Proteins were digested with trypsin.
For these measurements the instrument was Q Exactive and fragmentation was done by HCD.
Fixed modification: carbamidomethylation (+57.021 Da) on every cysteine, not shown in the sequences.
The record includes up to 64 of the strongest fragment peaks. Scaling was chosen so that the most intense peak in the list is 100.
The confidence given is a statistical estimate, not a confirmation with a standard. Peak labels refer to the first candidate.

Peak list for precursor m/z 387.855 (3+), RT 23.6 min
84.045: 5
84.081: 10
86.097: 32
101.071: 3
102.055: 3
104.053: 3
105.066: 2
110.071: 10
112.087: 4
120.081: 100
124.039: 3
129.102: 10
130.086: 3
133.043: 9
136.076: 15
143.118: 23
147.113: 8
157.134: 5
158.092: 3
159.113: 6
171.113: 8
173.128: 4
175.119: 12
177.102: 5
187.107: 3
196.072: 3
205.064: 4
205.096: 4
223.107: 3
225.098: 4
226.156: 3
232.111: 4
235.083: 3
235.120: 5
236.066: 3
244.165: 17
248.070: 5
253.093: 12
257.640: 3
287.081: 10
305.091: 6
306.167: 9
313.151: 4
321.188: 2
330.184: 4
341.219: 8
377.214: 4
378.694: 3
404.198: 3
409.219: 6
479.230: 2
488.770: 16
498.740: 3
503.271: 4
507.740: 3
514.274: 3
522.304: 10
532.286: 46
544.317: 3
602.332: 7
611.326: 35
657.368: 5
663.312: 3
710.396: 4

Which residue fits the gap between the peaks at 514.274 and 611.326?
Spacing 97.052 -> proline (P), residue mass 97.053.

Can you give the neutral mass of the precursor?
1160.543 Da, i.e. (m/z − 1.00728) × 3.

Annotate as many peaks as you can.
y1: 175.119
y3: 377.214
y4: 514.274
y4 2+: 257.640
y5: 611.326
y5 2+: 306.167
y6: 710.396
y8 2+: 479.230
y9 2+: 507.740
b2: 205.096
y1-NH3: 158.092
y9-H2O 2+: 498.740
a2: 177.102
int GSC-H2O: 287.081
int GSC: 305.091
H immonium: 110.071
R-NH3 immonium: 112.087
F immonium: 120.081
C(cam) immonium: 133.043

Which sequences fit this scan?
FGSCVPHTTR
Confidence: high

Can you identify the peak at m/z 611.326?
Ion: y5. m/z: 611.326. Corresponds to the last 5 residues (PHTTR), charge 1+.

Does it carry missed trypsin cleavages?
Missed sites: 0.

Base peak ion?
m/z 120.081 is assigned as F immonium, that is, the immonium ion of phenylalanine.